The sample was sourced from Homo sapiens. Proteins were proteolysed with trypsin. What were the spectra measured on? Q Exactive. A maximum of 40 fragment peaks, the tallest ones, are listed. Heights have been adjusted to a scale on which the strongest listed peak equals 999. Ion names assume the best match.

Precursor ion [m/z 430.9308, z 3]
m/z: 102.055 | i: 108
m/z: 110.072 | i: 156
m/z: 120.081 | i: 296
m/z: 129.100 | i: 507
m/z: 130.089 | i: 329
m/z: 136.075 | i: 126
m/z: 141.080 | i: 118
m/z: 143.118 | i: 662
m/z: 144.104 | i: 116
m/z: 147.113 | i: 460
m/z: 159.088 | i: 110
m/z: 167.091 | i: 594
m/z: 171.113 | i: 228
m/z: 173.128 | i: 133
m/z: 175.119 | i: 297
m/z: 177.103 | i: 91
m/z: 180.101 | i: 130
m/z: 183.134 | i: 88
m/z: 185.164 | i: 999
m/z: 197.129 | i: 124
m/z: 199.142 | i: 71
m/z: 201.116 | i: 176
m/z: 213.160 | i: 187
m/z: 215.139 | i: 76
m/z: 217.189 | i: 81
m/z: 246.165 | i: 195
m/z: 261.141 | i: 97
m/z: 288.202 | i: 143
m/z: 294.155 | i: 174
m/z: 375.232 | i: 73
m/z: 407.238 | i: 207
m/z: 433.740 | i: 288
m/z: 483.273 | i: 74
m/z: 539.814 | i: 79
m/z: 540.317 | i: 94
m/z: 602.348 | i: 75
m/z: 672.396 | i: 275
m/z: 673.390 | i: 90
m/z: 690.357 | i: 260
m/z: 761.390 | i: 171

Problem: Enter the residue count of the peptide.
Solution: Residues: 11.

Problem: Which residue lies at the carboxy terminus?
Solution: The residue is lysine (K).

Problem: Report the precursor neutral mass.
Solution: (m/z − 1.00728) × 3 = 1289.771 Da.

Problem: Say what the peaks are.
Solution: 147.113 [y1 +K], 672.396 [y6], 433.740 [y7(2+) +H(+57.02)], 483.273 [y8(2+) +V], 539.814 [y9(2+) +I], 213.160 [b2 +LV], 130.089 [y1-17], 215.139 [y4-17(2+)], 185.164 [a2], 407.238 [internal IVH(+57.02)], 102.055 [imm. E], 110.072 [imm. H], 540.317 [y9(2+)+i]

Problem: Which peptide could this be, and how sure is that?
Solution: LVIVH(+57.02)PEVTVK
Certainty: 0.90